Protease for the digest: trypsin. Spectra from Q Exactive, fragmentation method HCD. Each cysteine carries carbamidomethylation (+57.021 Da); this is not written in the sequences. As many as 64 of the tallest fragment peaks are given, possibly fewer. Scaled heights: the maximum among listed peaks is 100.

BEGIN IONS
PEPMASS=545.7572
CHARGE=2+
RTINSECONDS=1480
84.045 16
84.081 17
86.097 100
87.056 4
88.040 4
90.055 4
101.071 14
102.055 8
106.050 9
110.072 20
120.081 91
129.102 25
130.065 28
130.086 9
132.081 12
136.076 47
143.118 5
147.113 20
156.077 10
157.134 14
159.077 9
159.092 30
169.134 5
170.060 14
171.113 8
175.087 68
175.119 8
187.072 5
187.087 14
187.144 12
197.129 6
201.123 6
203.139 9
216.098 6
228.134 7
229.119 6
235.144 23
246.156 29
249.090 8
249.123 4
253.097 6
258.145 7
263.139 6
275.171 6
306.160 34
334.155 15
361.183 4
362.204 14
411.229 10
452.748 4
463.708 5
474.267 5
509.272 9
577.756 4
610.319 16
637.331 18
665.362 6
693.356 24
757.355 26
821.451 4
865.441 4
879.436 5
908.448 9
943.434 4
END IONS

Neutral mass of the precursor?
1089.500 Da, i.e. (m/z − 1.00728) × 2.

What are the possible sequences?
FWM[Oxidation]TFSQK [firm, 99%]

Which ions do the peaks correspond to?
84.045  imm. Q-NH3
84.081  imm. K-NH3
101.071  imm. Q
120.081  imm. F
129.102  y_1-H2O
130.086  y_1-NH3
147.113  y_1
159.092  imm. W
258.145  y_2-NH3
275.171  y_2
306.160  a_2
334.155  b_2
362.204  y_3
463.708  y_7-NH3^2
509.272  y_4
610.319  y_5
693.356  y_6-CH4SO
757.355  y_6
879.436  y_7-CH4SO
943.434  y_7

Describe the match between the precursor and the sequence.
m/z (calc) = 545.7550; error = +4.1 ppm.

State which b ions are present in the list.
b2.

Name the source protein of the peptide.
Saccharopine dehydrogenase (Cst_c17970, L7VPQ1, Thermoclostridium stercorarium), residues 248 to 255.

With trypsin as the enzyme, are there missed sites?
None were missed.